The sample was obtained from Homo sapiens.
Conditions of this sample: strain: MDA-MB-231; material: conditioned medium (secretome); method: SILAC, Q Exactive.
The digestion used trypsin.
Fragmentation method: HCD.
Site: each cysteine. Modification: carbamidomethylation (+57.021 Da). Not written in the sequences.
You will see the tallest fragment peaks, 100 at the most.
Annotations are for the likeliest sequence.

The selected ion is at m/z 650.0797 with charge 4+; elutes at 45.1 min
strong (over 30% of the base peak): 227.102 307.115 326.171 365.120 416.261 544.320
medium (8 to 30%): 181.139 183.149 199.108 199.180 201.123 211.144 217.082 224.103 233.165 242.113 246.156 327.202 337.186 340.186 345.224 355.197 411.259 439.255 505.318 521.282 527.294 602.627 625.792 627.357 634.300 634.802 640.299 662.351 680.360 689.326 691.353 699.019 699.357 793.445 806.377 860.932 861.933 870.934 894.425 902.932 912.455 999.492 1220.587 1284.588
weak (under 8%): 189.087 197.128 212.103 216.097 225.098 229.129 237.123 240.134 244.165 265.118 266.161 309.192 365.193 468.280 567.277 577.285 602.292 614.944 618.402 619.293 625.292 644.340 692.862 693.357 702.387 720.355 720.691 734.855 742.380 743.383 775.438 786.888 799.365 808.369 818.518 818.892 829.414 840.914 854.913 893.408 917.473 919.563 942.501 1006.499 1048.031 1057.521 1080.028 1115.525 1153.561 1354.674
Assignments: [(246.156, "y2"), (345.224, "y3"), (416.261, "y4"), (544.320, "y5"), (691.353, "y6"), (806.377, "y7"), (893.408, "y8"), (1006.499, "y9"), (1284.588, "y11"), (818.892, "y14^2"), (902.932, "y16^2"), (602.292, "y16^3"), (1080.028, "y20^2"), (720.355, "y20^3"), (211.144, "b2"), (340.186, "b3"), (439.255, "b4"), (680.360, "b7"), (793.445, "b8"), (229.129, "y2-NH3"), (527.294, "y5-NH3"), (627.357, "y6-CH4SO"), (742.380, "y7-CH4SO"), (829.414, "y8-CH4SO"), (942.501, "y9-CH4SO"), (1057.521, "y10-CH4SO"), (1220.587, "y11-CH4SO"), (786.888, "y14-CH4SO^2"), (870.934, "y16-CH4SO^2"), (894.425, "y16-NH3^2"), (1048.031, "y20-CH4SO^2"), (662.351, "b7-H2O"), (775.438, "b8-H2O"), (183.149, "a2"), (411.259, "a4"), (224.103, "PGS-H2O internal"), (242.113, "PGS internal"), (326.171, "PEV internal"), (355.197, "PGSL internal"), (521.282, "PASHK internal"), (567.277, "PEVPGS internal"), (720.691, "y20^3 isotope")]
Shortlist:
#1 IPEVPGSLPASHKYDLSDM[Oxidation]QAVAR (0.99)
Mass error: -2.2 ppm
Share of listed intensity explained: 48%
Bonds covered: 15 of 23
Source protein: Beta-1,3-galactosyl-O-glycosyl-glycoprotein beta-1,6-N-acetylglucosaminyltransferase (GCNT1, Q02742)
Position in protein: 329-352
Measured neutral mass: 2596.290 Da